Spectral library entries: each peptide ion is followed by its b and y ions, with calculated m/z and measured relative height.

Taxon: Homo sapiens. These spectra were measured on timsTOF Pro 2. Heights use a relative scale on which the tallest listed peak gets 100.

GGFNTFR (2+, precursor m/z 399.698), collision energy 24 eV
322.187 35 y2
423.235 100 y3
537.278 87 y4
684.346 27 y5
741.368 46 y6

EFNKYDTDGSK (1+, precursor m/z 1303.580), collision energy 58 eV
507.241 17 y5
682.320 17 b5
785.331 48 y7
797.346 68 b6
1013.421 100 b8

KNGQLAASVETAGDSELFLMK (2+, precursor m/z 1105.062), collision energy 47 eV
243.145 33 b2
428.225 100 b4
541.309 67 b5
651.390 29 y5
683.383 40 b7
770.416 31 b8
998.527 27 b10
1039.513 29 y9
1099.574 15 b11
1110.550 43 y10
1170.611 13 b12
1211.598 13 y11
1342.660 33 b14
1526.741 15 y14
1558.734 81 b16
1668.815 59 y16

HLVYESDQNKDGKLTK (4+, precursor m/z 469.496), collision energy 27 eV
248.160 29 y2
350.219 100 b3
361.245 34 y3
395.245 33 y7++
513.282 14 b4
516.296 53 y9++
546.361 36 y5
573.809 67 y10++
617.325 16 y11++
642.325 37 b5
661.388 58 y6
665.307 52 b11++
789.483 33 y7
1233.643 38 y11

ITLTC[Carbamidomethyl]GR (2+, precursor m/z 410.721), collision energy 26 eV
215.139 30 b2
232.140 25 y2
392.171 16 y3
493.219 73 y4
589.301 21 b5
606.303 100 y5
646.323 9 b6
707.350 63 y6